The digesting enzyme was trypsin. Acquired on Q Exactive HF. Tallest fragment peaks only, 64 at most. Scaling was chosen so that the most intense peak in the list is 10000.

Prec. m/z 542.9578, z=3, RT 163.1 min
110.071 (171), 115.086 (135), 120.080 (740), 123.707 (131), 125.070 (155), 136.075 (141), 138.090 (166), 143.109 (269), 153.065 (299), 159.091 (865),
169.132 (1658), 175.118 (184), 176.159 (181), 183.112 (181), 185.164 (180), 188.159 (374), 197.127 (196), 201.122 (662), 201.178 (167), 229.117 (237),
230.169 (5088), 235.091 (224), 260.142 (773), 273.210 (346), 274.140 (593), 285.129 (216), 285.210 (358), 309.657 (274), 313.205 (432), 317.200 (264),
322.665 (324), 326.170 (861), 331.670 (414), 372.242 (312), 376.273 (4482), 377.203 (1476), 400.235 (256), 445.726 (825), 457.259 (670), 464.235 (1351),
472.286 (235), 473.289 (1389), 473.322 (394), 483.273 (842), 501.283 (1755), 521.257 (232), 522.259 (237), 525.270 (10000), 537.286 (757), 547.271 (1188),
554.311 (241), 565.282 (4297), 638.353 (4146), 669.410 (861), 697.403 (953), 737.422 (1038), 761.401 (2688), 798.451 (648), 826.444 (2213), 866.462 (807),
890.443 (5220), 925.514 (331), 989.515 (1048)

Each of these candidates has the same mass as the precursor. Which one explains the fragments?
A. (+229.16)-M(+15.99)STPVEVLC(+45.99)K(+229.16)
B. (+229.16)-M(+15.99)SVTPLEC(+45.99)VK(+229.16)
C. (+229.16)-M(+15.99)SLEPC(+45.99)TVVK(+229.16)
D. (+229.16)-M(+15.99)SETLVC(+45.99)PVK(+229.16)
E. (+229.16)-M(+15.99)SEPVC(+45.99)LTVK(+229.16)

It is A, (+229.16)-M(+15.99)STPVEVLC(+45.99)K(+229.16). Matched b and y ions per candidate: 12 for A, 5 for B, 3 for C, 3 for D and 3 for E.

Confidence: 0.99
Assignments:
  169.13 int PV-CO
  197.13 int PV
  201.12 int VE-CO
  229.12 int VE
  230.17 tag ion
  326.17 int PVE
  376.27 y1
  377.20 b1
  400.24 b2-CH4SO
  464.24 b2
  483.27 y6++
  501.28 b3-CH4SO
  525.27 y2
  537.29 prec-NH3+++
  547.27 b3-H2O
  565.28 b3
  638.35 y3
  697.40 b5-CH4SO
  737.42 y4
  761.40 b5
  826.44 b6-CH4SO
  866.46 y5
  890.44 b6
  925.51 b7-CH4SO
  989.52 b7